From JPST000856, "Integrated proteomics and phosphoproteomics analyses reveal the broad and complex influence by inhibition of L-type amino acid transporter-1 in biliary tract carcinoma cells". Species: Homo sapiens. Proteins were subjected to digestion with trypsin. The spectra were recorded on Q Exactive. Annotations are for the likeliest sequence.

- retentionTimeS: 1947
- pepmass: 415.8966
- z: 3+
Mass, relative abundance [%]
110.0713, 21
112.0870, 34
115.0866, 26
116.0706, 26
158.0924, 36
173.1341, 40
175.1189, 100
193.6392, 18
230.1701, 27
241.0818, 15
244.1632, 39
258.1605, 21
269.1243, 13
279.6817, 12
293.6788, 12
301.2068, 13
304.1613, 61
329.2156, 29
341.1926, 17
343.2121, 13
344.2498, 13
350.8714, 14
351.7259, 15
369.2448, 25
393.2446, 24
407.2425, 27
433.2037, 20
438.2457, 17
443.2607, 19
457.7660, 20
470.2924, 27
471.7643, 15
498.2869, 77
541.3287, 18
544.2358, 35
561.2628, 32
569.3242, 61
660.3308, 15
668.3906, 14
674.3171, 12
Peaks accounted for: {"175.1189": "y1+", "498.2869": "b2-NH3+", "569.3242": "b3-NH3+", "304.1613": "y2+", "158.0924": "y1-NH3+", "544.2358": "y4-NH3+", "112.0870": "immonium R-NH3", "561.2628": "y4+", "230.1701": "whole tag", "407.2425": "b5++", "258.1605": "b2++", "433.2037": "y3+", "193.6392": "b1++", "471.7643": "b6++", "660.3308": "y5+", "668.3906": "b4-NH3+", "343.2121": "b4++", "293.6788": "b3++"}
What it could be:
* (+229.16)-REAVQEER [confident, 99%]
Mods: a TMT 6/10/11-plex tag on the N-terminus | Elemental formula: C48[13C]4H89N16[15N]O18 | Calculated monoisotopic mass: 1244.6676 Da | Bond coverage: 7 of 7 | Neutral mass: 1244.668 Da